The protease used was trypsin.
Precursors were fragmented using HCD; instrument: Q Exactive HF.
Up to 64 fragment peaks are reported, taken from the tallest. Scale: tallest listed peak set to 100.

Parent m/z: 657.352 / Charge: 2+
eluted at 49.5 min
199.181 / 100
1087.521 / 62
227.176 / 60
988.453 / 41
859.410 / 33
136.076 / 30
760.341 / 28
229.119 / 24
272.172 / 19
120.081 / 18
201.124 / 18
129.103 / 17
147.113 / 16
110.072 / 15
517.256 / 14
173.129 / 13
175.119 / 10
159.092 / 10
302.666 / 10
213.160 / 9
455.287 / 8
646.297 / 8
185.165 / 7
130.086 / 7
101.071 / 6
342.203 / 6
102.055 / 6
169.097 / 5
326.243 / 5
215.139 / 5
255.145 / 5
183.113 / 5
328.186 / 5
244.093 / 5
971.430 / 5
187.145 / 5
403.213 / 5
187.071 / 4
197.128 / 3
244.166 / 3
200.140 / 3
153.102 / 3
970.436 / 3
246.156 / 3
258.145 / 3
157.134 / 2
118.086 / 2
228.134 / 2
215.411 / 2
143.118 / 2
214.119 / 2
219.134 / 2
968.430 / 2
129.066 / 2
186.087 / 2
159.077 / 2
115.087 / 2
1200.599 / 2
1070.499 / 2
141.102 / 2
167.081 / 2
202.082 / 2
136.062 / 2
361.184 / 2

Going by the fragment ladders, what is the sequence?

With a charge of 2+, the precursor at m/z 657.352 amounts to 1312.689 Da as a neutral molecule.

Here is the y series, read from the C-terminus and starting from water plus a proton (19.018):
y1 175.119: +156.101 = R
y2 272.172: +97.053 = P
y3 403.213: +131.041 = M
y4 517.256: +114.043 = N
y5 646.297: +129.041 = E
y6 760.341: +114.044 = N
y7 859.410: +99.069 = V
y8 988.453: +129.043 = E
y9 1087.521: +99.068 = V
y10 1200.599: +113.078 = L/I
Going from the last y ion to the whole peptide (MH+): 113.10 = L/I

b series, read from the N-terminus, starting from a proton (1.007):
b2 227.176: +226.169 = perhaps L/I + L/I
b3 326.243: +99.067 = V
b4 455.287: +129.044 = E

The matching sequence is IIVEVNENMPR, which has a calculated mass of 1312.681 Da. The steps do not tell L from I, so the letters chosen there are not shown by the ladders.

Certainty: secure
Assigned peaks: {"a2": 199.18, "y9": 1087.52, "b2": 227.18, "y8": 988.45, "y7": 859.41, "y6": 760.34, "int. VE": 229.12, "y2": 272.17, "int. VE-CO": 201.12, "y4": 517.26, "y1": 175.12, "int. IV": 213.16, "b4": 455.29, "y5": 646.30, "int. IV-CO": 185.17, "int. IVE": 342.20, "Imm-E": 102.06, "b3": 326.24, "y2-NH3": 255.15, "int. VEV": 328.19, "int. NE": 244.09, "y8-NH3": 971.43, "y3": 403.21, "y8-H2O": 970.44, "int. VN": 214.12, "y10": 1200.60, "y9-NH3": 1070.50}